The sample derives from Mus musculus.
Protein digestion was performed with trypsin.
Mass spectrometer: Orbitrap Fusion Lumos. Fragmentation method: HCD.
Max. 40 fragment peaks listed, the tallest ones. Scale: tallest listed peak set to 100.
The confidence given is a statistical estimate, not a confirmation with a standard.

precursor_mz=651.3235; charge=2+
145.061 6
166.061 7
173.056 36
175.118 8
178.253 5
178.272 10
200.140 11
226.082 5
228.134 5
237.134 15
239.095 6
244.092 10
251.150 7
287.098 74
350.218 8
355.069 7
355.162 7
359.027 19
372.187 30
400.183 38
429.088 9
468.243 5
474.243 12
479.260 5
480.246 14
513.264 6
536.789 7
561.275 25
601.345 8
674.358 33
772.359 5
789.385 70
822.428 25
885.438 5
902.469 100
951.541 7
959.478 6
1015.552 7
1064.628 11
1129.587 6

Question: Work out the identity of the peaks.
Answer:
y1 175.118
y4 474.243
y5 561.275
y6 674.358
y7 789.385
y8 902.469
y9 1015.552
y10 1129.587
b1 173.056
b2 287.098
b3 400.183
b4 513.264
y7-NH3 772.359
y8-NH3 885.438
a1 145.061
a3 372.187
int. NI-CO 200.140
int. NI 228.134

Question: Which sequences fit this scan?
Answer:
  (+43.01)-ENIIDLSNANR (confidence 90%)

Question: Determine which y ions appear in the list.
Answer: y1, y4, y5, y6, y7, y8, y9 and y10.

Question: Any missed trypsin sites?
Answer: None.